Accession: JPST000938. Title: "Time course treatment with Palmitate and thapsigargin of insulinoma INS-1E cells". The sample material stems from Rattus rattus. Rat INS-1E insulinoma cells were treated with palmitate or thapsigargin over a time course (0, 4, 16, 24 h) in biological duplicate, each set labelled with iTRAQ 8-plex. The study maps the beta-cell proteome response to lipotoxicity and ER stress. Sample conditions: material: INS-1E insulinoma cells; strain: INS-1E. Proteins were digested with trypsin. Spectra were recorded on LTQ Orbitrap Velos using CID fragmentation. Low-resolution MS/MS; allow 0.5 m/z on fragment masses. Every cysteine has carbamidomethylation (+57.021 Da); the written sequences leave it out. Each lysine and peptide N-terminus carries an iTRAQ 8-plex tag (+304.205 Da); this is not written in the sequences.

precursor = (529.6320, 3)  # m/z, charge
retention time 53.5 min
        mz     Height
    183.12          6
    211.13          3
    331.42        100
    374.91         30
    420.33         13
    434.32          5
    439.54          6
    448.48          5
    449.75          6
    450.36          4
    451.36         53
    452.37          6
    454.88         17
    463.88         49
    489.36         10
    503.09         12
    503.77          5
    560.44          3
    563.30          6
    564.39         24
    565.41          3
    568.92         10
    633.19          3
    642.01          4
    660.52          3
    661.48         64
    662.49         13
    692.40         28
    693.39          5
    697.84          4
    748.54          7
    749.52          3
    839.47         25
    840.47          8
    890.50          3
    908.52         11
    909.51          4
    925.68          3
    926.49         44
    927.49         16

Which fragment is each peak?
451.36 → y1 +K
564.39 → y2 +L
661.48 → y3 +P
331.42 → y3^2
748.54 → y4 +S
374.91 → y4^2
448.48 → y5^2 +F
563.30 → b2 +EE
692.40 → b3 +E
839.47 → b4 +F
420.33 → b4^2
926.49 → b5 +S
463.88 → b5^2
908.52 → b5-H2O
454.88 → b5-H2O^2
452.37 → y1 13C
565.41 → y2 13C
662.49 → y3 13C
693.39 → b3 13C
749.52 → y4 13C
840.47 → b4 13C
909.51 → b5-H2O 13C
927.49 → b5 13C

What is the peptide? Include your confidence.
EEEFSPLK
Est. probability: 99%
Other contenders: none